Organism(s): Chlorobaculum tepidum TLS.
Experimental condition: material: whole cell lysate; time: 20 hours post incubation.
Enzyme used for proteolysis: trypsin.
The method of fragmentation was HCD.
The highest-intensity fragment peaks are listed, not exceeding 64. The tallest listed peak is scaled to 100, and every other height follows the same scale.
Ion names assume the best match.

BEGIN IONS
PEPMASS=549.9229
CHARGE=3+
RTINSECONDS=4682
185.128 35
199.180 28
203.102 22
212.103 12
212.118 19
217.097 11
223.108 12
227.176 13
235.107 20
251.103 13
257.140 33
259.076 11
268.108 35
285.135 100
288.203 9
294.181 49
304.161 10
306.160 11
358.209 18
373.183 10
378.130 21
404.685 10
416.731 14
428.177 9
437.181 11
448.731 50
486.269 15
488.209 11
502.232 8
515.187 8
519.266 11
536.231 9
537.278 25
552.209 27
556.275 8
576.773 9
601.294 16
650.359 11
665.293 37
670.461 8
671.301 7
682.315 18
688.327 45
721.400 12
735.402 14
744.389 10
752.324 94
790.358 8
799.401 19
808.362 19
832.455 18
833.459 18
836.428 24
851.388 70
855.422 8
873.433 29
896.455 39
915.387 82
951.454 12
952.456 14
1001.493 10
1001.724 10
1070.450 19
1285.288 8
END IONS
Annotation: 294.181 (y2) | 556.275 (y4) | 671.301 (y5) | 808.362 (y6) | 404.685 (y6(2+)) | 576.773 (y9(2+)) | 682.315 (y11(2+)) | 285.135 (b2) | 790.358 (y6-18) | 257.140 (a2)
Shortlist:
#1 FHPNTDKHDFDFK | confident, 99%
PTMs: none; Elemental formula: C76H102N20O22; Calculated monoisotopic mass: 1646.7478 Da; Error: -0.5 ppm; Protein: Translation initiation factor IF-3 (infC, Q8KAM9); Observed mass: 1646.747 Da
Another precursor seems to contribute: FDDAIQAYR (2+, m/z 549.76): 378.130 (b3) | 537.278 (y4) | 650.359 (y5) | 721.400 (y6) | 836.428 (y7) | 951.454 (y8)